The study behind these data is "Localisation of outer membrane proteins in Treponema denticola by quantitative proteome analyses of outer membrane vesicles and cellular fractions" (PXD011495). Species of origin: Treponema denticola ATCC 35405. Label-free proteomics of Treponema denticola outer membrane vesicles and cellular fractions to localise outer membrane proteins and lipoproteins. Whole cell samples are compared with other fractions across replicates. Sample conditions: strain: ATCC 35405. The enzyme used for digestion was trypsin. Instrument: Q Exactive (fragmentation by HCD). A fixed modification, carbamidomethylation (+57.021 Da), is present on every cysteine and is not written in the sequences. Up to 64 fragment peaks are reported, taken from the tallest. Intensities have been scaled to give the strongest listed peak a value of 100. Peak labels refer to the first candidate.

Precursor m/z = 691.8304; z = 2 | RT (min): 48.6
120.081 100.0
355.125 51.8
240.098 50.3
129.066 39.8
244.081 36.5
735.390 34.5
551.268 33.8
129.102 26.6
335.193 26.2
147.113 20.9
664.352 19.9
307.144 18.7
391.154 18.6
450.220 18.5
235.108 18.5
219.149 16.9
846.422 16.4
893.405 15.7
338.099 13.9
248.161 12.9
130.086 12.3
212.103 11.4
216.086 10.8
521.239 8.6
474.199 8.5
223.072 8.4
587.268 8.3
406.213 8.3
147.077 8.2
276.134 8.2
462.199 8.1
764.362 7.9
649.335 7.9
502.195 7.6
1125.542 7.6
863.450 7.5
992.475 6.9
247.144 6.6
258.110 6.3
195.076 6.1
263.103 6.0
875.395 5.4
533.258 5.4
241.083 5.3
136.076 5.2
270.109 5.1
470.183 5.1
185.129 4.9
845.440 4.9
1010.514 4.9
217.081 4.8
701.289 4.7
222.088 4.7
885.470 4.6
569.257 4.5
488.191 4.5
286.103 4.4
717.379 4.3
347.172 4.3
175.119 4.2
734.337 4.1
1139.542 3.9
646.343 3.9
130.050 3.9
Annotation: 147.11 (y1), 248.16 (y2), 335.19 (y3), 450.22 (y4), 551.27 (y5), 664.35 (y6), 735.39 (y7), 863.45 (y8), 1010.51 (y9), 1125.54 (y10), 258.11 (b2), 129.10 (y1-18), 130.09 (y1-17), 533.26 (y5-18), 646.34 (y6-18), 717.38 (y7-18), 845.44 (y8-18), 846.42 (y8-17), 240.10 (b2-18), 241.08 (b2-17), 355.13 (b3-18), 502.20 (b4-18), 701.29 (b6-18), 185.13 (internal-AL), 217.08 (internal-TD), 235.11 (internal-DF-28), 263.10 (internal-DF), 276.13 (internal-FQ), 347.17 (internal-FQA), 462.20 (internal-DFQA), 120.08 (immonium F)
Best candidate: EQDFQALTDSTK
Certainty: fairly confident
Modifications: none
Calculated mass: 1381.6361 Da
Matched intensity: 62%
Bond coverage: 10 of 11
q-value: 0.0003
Protein: Probable endolytic peptidoglycan transglycosylase RlpA (rlpA, Q73L35)
Position in protein: 161-172
Neutral mass: 1381.646 Da